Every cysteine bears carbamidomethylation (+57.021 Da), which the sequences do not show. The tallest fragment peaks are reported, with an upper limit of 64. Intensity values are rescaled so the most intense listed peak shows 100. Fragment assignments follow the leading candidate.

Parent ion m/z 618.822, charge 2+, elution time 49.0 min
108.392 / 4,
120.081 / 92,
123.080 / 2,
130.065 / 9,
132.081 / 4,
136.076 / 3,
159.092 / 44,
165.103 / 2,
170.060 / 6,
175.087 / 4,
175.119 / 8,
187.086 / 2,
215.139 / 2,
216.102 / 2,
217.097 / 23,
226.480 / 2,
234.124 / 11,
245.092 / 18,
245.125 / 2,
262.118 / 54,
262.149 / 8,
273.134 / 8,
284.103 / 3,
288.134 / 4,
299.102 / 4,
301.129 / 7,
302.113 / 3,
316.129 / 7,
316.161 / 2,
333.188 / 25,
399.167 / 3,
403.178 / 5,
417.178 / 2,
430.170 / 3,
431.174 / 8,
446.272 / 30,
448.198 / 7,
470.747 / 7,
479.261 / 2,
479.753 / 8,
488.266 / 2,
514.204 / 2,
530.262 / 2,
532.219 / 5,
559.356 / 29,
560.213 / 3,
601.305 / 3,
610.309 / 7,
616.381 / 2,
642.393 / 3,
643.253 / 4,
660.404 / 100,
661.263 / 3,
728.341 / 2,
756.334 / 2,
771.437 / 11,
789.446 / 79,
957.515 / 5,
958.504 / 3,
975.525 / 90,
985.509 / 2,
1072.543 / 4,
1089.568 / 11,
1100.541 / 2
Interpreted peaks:
175.119 → y(1)
262.149 → y(2)
333.188 → y(3)
446.272 → y(4)
559.356 → y(5)
660.404 → y(6)
789.446 → y(7)
975.525 → y(8)
488.266 → y(8)^2+
1089.568 → y(9)
262.118 → b(2)
448.198 → b(3)
245.125 → y(2)-17
316.161 → y(3)-17
642.393 → y(6)-18
771.437 → y(7)-18
957.515 → y(8)-18
958.504 → y(8)-17
479.261 → y(8)-18^2+
479.753 → y(8)-17^2+
1072.543 → y(9)-17
245.092 → b(2)-17
431.174 → b(3)-17
560.213 → b(4)-17
661.263 → b(5)-17
234.124 → a(2)
610.309 → parent-17^2+
215.139 → int TL
273.134 → int NW-28
288.134 → int WE-28
301.129 → int NW
316.129 → int WE
399.167 → int WET-18
417.178 → int WET
430.170 → int NWE
530.262 → int WETL
120.081 → immonium F
159.092 → immonium W
Ranked matches:
* FNWETLIASR - 0.99
Mods: none
Molecular formula: C57H85N15O16
Matched intensity: 87%
Cleavages seen: 9 of 9
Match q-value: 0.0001

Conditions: The peptides come from proteins digested with trypsin. MS2 spectra: HCD, acquired on Orbitrap Exploris 480.